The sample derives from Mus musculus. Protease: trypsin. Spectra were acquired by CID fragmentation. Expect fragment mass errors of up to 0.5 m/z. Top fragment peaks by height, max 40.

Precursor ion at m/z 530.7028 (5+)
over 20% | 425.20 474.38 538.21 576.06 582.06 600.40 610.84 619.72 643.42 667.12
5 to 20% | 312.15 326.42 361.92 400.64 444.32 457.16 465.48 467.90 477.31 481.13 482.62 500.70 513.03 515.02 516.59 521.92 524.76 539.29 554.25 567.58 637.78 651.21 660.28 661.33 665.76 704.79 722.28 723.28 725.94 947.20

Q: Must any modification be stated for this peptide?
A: Yes, modified as follows: a TMT 6/10/11-plex tag on the N-terminus.

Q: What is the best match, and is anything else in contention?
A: (+229.16)-EINHPELHMVLSNLAAILIHR
Estimated probability: 0.99

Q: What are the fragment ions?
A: b15+++ at 643.42, b14+++ at 619.72, b16+++ at 667.12, b13+++ at 582.06, y11++ or y16+++ at 610.84, y4 at 538.21, y3 at 425.20, b8++ at 600.40, b10+++ at 477.31, y6 at 722.28, y6++ or b4++ at 361.92, y15+++ at 567.58, b17+++ at 704.79, y5 at 651.21, y12++ at 660.28, b11+++ at 515.02, y10++ at 554.25, y4 iso1 at 539.29, y2 at 312.15, y13++ at 725.94, b9++ at 665.76

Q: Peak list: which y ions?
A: y2, y3, y4, y5, y6, y10, y12, y13 and y15.

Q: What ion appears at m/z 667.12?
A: At m/z 667.12 the ion is b16+++, which denotes the first 16 residues (EINHPELHMVLSNLAA), charge 3+.